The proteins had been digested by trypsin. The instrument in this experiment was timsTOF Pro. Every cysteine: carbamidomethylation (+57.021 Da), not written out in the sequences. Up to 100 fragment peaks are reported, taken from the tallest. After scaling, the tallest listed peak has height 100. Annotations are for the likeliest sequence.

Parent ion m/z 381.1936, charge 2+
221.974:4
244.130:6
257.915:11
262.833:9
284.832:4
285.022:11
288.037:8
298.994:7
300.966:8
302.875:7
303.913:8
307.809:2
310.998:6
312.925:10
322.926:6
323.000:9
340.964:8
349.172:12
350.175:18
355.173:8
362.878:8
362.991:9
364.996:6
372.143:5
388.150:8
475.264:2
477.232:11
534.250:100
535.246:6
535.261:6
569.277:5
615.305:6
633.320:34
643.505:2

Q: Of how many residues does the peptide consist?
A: A total of 9 residues.

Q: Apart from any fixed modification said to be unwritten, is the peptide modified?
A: Nope.

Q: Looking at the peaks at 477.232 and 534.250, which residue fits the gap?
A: The gap amounts to 57.018; the matching residue is glycine (G) at residue mass 57.021.

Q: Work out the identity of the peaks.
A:
* 349.172 = y3 +SDK
* 477.232 = y5 +GA
* 534.250 = y6 +G
* 633.320 = y7 +V
* 244.130 = y2-18
* 615.305 = y7-18

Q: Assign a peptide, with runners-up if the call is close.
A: GAVGGASDK
Confidence: 99%

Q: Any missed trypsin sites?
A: Count: 0.

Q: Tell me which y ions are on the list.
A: y3, y5, y6 and y7.